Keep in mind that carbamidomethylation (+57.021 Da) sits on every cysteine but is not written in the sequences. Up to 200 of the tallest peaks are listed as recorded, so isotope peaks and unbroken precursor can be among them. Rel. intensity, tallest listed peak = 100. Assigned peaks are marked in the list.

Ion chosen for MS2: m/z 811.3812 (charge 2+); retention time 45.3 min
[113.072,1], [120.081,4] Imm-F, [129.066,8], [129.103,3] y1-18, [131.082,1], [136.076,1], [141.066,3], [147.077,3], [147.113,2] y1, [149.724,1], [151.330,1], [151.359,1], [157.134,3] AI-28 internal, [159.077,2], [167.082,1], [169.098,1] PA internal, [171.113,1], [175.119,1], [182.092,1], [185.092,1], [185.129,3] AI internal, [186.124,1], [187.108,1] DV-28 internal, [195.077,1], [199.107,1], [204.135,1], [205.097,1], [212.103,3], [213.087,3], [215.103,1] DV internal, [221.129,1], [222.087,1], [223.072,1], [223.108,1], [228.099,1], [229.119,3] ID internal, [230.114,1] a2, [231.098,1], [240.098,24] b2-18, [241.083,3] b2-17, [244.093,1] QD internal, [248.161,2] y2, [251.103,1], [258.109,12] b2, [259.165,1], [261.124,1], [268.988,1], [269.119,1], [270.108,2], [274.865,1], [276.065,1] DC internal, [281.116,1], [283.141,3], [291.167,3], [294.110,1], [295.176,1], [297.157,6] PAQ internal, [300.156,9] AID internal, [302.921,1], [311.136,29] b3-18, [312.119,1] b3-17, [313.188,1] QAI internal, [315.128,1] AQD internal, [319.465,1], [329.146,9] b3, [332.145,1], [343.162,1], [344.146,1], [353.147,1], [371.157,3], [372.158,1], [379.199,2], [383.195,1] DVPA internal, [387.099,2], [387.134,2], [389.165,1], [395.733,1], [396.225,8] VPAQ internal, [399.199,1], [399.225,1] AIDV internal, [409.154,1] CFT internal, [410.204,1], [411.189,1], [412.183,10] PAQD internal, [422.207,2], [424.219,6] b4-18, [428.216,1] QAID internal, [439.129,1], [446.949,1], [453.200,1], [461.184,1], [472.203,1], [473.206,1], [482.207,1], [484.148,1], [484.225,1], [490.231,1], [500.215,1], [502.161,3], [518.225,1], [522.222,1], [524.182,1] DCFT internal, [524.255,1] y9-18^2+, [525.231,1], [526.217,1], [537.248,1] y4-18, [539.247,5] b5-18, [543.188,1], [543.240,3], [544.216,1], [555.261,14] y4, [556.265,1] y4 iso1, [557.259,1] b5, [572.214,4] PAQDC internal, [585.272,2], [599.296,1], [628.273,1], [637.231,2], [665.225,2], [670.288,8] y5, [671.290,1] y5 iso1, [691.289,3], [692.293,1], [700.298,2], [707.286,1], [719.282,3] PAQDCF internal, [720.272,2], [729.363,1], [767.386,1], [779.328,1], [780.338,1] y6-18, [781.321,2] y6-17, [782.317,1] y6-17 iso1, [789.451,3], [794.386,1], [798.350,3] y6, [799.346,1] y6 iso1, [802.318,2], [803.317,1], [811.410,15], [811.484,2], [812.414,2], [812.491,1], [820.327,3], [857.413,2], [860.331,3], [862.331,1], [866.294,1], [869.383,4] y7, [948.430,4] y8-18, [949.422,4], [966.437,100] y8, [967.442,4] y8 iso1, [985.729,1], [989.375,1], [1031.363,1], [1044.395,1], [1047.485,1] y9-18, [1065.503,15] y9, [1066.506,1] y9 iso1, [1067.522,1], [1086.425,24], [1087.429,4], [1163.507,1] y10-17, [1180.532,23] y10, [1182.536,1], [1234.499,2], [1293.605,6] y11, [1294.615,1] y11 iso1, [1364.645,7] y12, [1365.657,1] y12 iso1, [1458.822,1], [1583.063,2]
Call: EQAIDVPAQDCFTK [99%]
Theoretical neutral mass: 1620.7454 Da | Share of listed intensity explained: 67% | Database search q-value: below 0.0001 | Order not shown by the fragments: E1-Q2, C11-F12
Probably mixed in: GTETFPECDYMSGK, 2+, precursor 811.33. Ions: b2 (159.077), y2 (204.135), y3 (291.167), b4 (389.165), y4 (422.207), y5 (585.272), y6 (700.298), y7 (860.331), y8 (989.375), y9 (1086.425)

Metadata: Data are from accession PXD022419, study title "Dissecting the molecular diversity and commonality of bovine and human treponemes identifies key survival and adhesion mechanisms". Sample conditions: organism: Treponema phagedenis; material: cell pellet. Peptides were produced with trypsin as the protease. Measured on Q Exactive.